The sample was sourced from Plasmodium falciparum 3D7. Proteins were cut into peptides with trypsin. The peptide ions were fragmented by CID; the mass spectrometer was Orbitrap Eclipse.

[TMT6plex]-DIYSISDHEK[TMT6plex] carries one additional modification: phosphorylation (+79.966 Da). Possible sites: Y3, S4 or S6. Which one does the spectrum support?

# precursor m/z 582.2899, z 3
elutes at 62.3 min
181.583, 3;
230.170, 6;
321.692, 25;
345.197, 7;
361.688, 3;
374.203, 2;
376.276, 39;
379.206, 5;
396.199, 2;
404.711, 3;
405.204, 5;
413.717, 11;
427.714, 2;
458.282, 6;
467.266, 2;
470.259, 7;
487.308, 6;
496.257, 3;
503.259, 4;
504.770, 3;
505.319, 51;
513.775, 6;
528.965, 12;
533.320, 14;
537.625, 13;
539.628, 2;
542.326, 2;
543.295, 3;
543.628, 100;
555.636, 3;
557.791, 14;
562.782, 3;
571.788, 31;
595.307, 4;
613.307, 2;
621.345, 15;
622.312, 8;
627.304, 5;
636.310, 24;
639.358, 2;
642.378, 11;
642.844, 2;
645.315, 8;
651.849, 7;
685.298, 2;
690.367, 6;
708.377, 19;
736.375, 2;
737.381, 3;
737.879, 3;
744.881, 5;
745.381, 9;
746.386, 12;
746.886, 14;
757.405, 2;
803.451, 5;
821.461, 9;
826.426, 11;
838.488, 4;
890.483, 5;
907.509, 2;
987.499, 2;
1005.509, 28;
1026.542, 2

Evidence: b4+ at 708.377 and b5+ at 821.461. Fits S6. Does not fit S4. The site that agrees with b3+ at 621.345, b4+ at 708.377 and b5+ at 821.461 is S6 and not Y3. So it is S6: [TMT6plex]-DIYSIS[Phospho]DHEK[TMT6plex].

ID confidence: 99%
Fragment assignments: y2+ = 505.319; y1+ = 376.276; b8-H3PO4++ = 571.788; b7-H3PO4+ = 1005.509; y3++ = 321.692; b9-H3PO4++ = 636.310; b4+ = 708.377; b3+ = 621.345; y3+ = 642.378; y5-H3PO4++ = 413.717; y5-H3PO4+ = 826.426; b5+ = 821.461; y9-H3PO4++ = 651.849; y6-H3PO4++ = 470.259; b1+ = 345.197; b4-H2O+ = 690.367; cleaved tag = 230.170; y2-H2O+ = 487.308; b2+ = 458.282; y7-H3PO4++ = 513.775; y4++ = 379.206; b6-H3PO4+ = 890.483; b5-H2O+ = 803.451; y8-H3PO4++ = 595.307; y4+ = 757.405; b9++ = 685.298; y7-H3PO4+ = 1026.542